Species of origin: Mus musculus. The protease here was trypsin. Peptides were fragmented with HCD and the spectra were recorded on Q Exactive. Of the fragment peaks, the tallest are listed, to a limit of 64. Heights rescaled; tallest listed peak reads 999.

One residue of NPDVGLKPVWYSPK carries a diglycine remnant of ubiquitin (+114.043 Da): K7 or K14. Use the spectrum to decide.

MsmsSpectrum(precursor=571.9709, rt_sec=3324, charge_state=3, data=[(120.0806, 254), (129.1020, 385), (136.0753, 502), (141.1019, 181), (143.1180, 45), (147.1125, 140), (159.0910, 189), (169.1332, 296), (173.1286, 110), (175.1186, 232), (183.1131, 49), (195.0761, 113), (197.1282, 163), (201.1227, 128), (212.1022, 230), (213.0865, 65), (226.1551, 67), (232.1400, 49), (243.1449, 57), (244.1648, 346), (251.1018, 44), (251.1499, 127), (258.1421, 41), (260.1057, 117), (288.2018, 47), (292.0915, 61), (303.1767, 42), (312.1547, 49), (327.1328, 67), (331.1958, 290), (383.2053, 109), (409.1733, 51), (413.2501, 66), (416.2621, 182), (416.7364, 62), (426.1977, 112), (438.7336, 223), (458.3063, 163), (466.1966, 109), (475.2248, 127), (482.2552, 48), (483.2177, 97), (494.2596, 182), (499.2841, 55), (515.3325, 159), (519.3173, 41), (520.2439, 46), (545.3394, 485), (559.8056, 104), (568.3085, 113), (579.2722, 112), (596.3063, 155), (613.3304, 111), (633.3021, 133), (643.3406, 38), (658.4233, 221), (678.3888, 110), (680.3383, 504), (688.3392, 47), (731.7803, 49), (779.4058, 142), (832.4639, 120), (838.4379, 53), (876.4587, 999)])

Assigned site K7: NPDVGLK[+114.0429]PVWYSPK. y2 at 244.1648, y5 at 680.3383 and y7 at 876.4587: consistent with K7, not with K14.

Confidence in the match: 0.99
Peak assignments: 876.4587 -> y7, 680.3383 -> y5, 136.0753 -> Y immonium, 129.1020 -> y1-H2O, 244.1648 -> y2, 169.1332 -> internal PV-CO, 331.1958 -> y3, 212.1022 -> b2, 438.7336 -> y7++, 159.0910 -> W immonium, 494.2596 -> y4, 197.1282 -> internal PV, 596.3063 -> b6, 779.4058 -> y6, 147.1125 -> y1, 633.3021 -> internal PVWYS, 195.0761 -> b2-NH3, 568.3085 -> a6, 579.2722 -> b6-NH3, 426.1977 -> b4, 383.2053 -> internal PVW, 466.1966 -> b5-NH3, 559.8056 -> y8++, 483.2177 -> b5, 226.1551 -> y2-H2O, 327.1328 -> b3, 413.2501 -> internal GLK[+114.0429], 213.0865 -> internal PD, 838.4379 -> b7, 409.1733 -> b4-NH3, 312.1547 -> internal PDV, 251.1018 -> internal YS